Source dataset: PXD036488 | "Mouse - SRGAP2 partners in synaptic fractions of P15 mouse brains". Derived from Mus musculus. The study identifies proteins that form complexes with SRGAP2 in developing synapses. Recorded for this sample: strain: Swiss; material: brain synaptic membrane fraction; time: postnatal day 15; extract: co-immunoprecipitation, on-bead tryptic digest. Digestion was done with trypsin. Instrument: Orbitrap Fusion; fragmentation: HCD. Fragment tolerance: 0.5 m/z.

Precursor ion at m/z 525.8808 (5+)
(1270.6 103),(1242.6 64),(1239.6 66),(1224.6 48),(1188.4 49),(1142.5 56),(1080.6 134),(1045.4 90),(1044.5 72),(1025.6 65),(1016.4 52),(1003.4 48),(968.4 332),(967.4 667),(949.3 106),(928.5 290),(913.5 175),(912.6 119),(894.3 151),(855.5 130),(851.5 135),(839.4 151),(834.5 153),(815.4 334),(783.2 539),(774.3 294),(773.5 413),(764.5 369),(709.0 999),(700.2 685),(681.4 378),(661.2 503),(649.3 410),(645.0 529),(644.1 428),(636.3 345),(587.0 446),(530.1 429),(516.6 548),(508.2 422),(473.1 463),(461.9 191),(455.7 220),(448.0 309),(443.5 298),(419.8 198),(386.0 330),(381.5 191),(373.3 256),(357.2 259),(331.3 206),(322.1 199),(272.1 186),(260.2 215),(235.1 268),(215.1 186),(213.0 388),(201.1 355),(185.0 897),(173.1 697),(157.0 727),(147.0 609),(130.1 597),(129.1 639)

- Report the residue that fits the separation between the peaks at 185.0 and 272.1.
  Here the gap is 87.1, a match for serine (S) with its residue mass of 87.0.

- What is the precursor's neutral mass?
  2624.368 Da, found by subtracting 1.00728 from the m/z and multiplying the difference by 5.

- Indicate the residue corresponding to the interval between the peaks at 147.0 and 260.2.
  Measured gap 113.2 versus residue mass 113.1: a match to leucine or isoleucine (L/I).

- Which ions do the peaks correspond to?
  y1 +K: 147.0
y2 +I: 260.2
y3 +L: 373.3
y10++: 587.0
y12++ +ED: 709.0
y13++ +E: 773.5
y15++ +EL: 894.3
b2 +LA: 185.0
b3 +S: 272.1
b9++: 419.8
b10 +E: 967.4
b11 +L: 1080.6
y1-H2O: 129.1
y11-NH3: 1270.6
b10-H2O: 949.3
a2: 157.0
a4: 357.2
y12+++ or y8++: 473.1
b10 isotope: 968.4

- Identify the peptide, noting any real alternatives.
  LASLSSHAAELEEDLDTARKDLIK
ID confidence: very high, 99%